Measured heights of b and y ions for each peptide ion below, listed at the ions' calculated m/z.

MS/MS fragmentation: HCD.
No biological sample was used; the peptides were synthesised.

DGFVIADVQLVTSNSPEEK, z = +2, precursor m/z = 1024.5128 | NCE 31
-----
147.113 → 4 y1
276.155 → 5 y2
320.124 → 100 b3
405.198 → 3 y3
419.193 → 55 b4
502.251 → 61 y4
532.277 → 16 b5
589.283 → 20 y5
603.314 → 9 b6
703.326 → 15 y6
718.341 → 11 b7
790.358 → 31 y7
817.409 → 11 b8
891.405 → 63 y8
945.468 → 3 b9
990.474 → 43 y9
1058.552 → 3 b10
1103.558 → 27 y10
1231.616 → 8 y11
1330.685 → 4 y12
1445.712 → 6 y13
1516.749 → 11 y14
1629.833 → 5 y15
-----

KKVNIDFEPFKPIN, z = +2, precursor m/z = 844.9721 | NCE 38
-----
133.061 → 28 y1
246.145 → 38 y2
257.197 → 35 b2
343.198 → 100 y3
356.266 → 23 b3
470.309 → 12 b4
471.293 → 30 y4
583.393 → 28 b5
698.420 → 25 b6
715.414 → 23 y6
844.456 → 28 y7
845.488 → 25 b7
974.531 → 55 b8
1218.652 → 20 b10
1346.747 → 15 b11
-----

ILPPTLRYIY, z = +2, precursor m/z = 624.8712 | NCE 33
-----
182.081 → 4 y1
227.175 → 5 b2
463.261 → 22 y7++
511.787 → 100 y8++
614.330 → 2 y4
727.414 → 3 y5
828.461 → 10 y6
925.514 → 43 y7
1022.567 → 29 y8
-----

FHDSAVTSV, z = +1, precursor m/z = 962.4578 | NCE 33
-----
285.135 → 100 b2
400.162 → 61 b3
487.194 → 17 b4
558.231 → 77 b5
657.299 → 46 b6
-----

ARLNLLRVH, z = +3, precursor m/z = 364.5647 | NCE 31
-----
156.077 → 57 y1
206.127 → 2 y3++
228.146 → 21 b2
255.145 → 13 y2
262.669 → 10 y4++
319.211 → 8 y5++
341.230 → 12 b3
376.232 → 1 y6++
411.246 → 53 y3
419.275 → 100 b7++
432.774 → 3 y7++
455.272 → 92 b4
468.809 → 10 b8++
510.825 → 2 y8++
524.330 → 63 y4
568.357 → 27 b5
637.414 → 11 y5
681.441 → 8 b6
751.457 → 5 y6
-----

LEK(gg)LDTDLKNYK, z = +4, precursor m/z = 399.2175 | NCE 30
-----
147.113 → 21 y1
243.134 → 24 b2
276.661 → 4 y4++
310.176 → 11 y2
333.203 → 100 y5++
390.716 → 12 y6++
424.219 → 38 y3
441.240 → 45 y7++
451.245 → 3 y10+++
485.272 → 9 b3
498.753 → 44 y8++
552.314 → 42 y4
555.295 → 34 y9++
665.398 → 18 y5
780.425 → 14 y6
881.473 → 8 y7
996.500 → 12 y8
1109.584 → 5 y9
-----